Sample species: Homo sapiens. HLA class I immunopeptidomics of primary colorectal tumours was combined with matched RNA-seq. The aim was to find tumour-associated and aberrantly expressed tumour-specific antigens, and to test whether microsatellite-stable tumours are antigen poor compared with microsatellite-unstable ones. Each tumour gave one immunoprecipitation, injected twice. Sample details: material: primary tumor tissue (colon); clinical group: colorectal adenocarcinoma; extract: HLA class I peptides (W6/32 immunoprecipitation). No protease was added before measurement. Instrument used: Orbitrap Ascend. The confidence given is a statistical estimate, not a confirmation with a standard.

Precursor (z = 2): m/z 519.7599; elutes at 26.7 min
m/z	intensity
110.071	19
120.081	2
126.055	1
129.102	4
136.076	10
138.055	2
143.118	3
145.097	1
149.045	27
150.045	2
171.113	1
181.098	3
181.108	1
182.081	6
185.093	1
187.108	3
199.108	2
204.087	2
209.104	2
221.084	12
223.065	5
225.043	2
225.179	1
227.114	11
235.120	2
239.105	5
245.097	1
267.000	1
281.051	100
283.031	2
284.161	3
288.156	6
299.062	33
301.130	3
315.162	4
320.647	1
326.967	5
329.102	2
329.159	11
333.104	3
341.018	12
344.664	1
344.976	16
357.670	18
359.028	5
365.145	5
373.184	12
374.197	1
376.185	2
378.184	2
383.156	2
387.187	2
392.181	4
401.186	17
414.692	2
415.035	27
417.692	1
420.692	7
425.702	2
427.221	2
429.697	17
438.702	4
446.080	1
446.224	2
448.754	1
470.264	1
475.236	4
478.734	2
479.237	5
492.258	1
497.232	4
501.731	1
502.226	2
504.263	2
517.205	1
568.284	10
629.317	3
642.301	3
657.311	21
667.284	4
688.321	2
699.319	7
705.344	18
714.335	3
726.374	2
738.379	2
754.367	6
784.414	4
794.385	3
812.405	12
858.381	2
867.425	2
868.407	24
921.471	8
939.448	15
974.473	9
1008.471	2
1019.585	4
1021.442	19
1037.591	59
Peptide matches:
1) VAYHNNIHA 0.99
Modified residues: none; Chemical formula: C46H67N15O13; Mass error: +0.9 ppm; Explained intensity: 19%; Bonds covered: 7 of 8; Protein: 3',5'-cyclic-AMP phosphodiesterase 4D (PDE4D, Q08499); Protein positions: 459-467; Order not shown by the fragments: none
Annotated peaks: 227.114 = y2 +HA; 568.284 = y5 +NNI; 705.344 = y6 +H; 868.407 = y7 +Y; 939.448 = y8 +A; 171.113 = b2 +VA; 699.319 = b6; 812.405 = b7 +I; 475.236 = b8 2+ +H; 209.104 = y2-H2O; 688.321 = y6-NH3; 344.664 = y6-NH3 2+; 143.118 = a2; 784.414 = a7; 110.071 = imm. H; 136.076 = imm. Y
Likely also present: RTDFHGSGY (2+), giving 182.081 = y1; 239.105 = y2; 373.184 = b3; 383.156 = y4; 657.311 = b5; 667.284 = y6; 714.335 = b6; 858.381 = b8